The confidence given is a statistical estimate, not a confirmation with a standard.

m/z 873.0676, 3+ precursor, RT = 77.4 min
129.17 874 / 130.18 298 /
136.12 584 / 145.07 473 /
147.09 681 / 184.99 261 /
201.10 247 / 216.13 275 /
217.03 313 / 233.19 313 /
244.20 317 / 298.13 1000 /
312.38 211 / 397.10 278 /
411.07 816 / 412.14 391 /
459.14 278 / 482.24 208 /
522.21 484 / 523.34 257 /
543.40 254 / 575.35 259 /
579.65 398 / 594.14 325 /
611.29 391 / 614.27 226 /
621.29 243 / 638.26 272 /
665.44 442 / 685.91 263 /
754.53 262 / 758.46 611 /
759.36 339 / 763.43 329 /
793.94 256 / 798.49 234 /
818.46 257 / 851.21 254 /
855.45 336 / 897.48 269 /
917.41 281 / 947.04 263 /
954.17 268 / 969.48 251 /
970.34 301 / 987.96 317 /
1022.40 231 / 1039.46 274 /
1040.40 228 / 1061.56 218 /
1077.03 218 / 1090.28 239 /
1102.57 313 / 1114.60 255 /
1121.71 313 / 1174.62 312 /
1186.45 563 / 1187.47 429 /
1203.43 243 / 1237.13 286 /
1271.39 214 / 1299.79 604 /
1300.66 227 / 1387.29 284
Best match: SGAQAIHPGYGFLSENTEFAELC[Trioxidation]K
Match confidence: 0.90
Modifications: trioxidation on C23 | Error: +0.3 ppm | Matched intensity: 45% | Backbone bonds with an ion: 11 of 23 | Order taken from the database: S1-G2, Q4-H7, P8-Y10, G11-F12, S14-E15, N16-F19, A20-E21
Assignments: 129.17 -> y1-H2O | 136.12 -> Imm-Y | 145.07 -> b2 | 147.09 -> y1 | 216.13 -> b3 | 298.13 -> y2 | 397.10 -> b5-H2O | 411.07 -> y3 | 594.14 -> b12 2+ | 611.29 -> y5 | 665.44 -> b7 | 758.46 -> y6 or b15 2+ | 818.46 -> y14 2+ | 1022.40 -> b11-NH3 | 1039.46 -> b11 or b20 2+ | 1102.57 -> y9 | 1186.45 -> b12 | 1187.47 -> b12 isotope | 1237.13 -> y22 2+ | 1299.79 -> b13 | 1300.66 -> b13 isotope

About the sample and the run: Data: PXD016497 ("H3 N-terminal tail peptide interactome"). Taxon: Xenopus laevis. The protease used was trypsin. Spectra were acquired by HCD fragmentation; the instrument was Orbitrap Fusion. The fragment scans are low resolution (about ±0.5 m/z).